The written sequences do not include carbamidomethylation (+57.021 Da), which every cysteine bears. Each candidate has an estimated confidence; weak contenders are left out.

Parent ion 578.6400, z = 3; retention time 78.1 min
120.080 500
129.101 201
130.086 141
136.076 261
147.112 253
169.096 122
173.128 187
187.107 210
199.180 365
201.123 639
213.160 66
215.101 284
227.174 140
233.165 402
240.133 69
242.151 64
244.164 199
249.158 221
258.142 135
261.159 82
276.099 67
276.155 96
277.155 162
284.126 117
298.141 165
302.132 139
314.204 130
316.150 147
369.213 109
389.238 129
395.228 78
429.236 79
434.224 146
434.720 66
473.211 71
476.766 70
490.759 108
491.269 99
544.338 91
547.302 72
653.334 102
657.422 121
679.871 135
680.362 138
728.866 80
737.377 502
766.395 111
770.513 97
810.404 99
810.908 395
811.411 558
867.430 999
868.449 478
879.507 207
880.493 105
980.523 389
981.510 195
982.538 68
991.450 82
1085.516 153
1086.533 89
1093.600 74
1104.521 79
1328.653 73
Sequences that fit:
- LFDNTERDILQLEK (confidence 99%)
Molecular formula: C76H124N20O26
Mass error: -0.8 ppm
Explained intensity: 33%
Bond coverage: 8 of 13
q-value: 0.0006
Source protein: Uncharacterized oxidoreductase YNL181W (PBR1, P53878)
Location: 366-379
Observed mass: 1732.898 Da
Residues whose order the peaks leave open: N4-D8, L10-Q11
Annotation: [(120.08, "Imm-F"), (129.10, "y_1-H2O+"), (130.09, "y_1-NH3+"), (147.11, "y_1+"), (233.17, "a_2+"), (258.14, "y_2-H2O+"), (261.16, "b_2+"), (276.16, "y_2+"), (389.24, "y_3+"), (473.21, "b_4-NH3+"), (679.87, "y_11++"), (728.87, "y_12-NH3++"), (737.38, "y_12++"), (810.91, "y_13++"), (811.41, "y_13++ M+1"), (991.45, "b_8+"), (1086.53, "b_9-H2O+"), (1104.52, "b_9+"), (1328.65, "b_11-NH3+")]

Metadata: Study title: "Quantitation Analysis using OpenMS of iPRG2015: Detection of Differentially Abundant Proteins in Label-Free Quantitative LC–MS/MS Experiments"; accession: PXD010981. Material from Saccharomyces cerevisiae was analysed. Conditions of this sample: strain: S288c (ATCC 204508); material: tryptic digest of whole cells with spiked-in protein digests; spike-in mixture: sample 1. The digest was prepared with trypsin. The fragmentation method was HCD, and the measurements were made on Q Exactive.